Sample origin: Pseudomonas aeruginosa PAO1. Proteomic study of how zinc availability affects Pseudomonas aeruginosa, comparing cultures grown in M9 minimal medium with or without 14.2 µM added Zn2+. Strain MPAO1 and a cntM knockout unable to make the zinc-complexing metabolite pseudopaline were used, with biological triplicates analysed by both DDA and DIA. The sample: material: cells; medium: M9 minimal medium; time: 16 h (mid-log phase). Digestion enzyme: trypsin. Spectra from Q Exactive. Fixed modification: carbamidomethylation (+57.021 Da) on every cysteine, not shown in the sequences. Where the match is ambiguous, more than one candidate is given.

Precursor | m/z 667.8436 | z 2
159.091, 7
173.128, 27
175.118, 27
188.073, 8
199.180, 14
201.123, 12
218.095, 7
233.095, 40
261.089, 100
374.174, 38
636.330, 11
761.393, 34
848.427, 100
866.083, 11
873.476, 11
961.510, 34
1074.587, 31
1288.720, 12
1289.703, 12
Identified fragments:
175.12	y1 +R
761.39	y7
848.43	y8 +S
961.51	y9 +L
1074.59	y10 +L
261.09	b2 +ME
374.17	b3 +L
233.10	a2
173.13	internal LS-28
201.12	internal LS
Candidate peptides:
1. MELLSGAEMVVR	90%
Modified residues: none; Theoretical neutral mass: 1333.6734 Da; Precursor mass error: -0.6 ppm; Protein: Acetolactate synthase (ilvI, Q9HVA0); Residues: 1-12; Neutral mass: 1333.673 Da; Order taken from the database: M1-E2, G6-V11